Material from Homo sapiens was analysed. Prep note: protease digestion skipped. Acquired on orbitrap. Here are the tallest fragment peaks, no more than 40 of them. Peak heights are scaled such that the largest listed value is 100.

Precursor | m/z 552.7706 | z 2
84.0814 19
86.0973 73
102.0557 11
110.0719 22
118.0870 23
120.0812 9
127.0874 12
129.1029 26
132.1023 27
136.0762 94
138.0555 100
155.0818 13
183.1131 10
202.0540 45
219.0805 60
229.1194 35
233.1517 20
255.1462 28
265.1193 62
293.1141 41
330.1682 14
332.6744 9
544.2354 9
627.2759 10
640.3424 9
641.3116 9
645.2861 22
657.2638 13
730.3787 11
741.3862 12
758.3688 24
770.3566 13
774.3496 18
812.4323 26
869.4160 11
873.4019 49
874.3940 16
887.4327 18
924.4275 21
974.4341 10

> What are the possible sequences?
* YEATTGNLHV, 0.99

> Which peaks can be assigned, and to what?
86.0973 = imm(L/I), 102.0557 = imm(E), 110.0719 = imm(H), 118.0870 = y1, 136.0762 = imm(Y), 255.1462 = y2, 265.1193 = a2, 293.1141 = b2, 640.3424 = y6, 741.3862 = y7, 812.4323 = y8

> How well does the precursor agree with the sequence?
The m/z calculates to 552.7696, so the error is +1.7 ppm.

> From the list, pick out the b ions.
b2.

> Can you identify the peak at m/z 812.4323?
Ion y8 is the peak at m/z 812.4323: the last 8 residues (ATTGNLHV), charge 1+.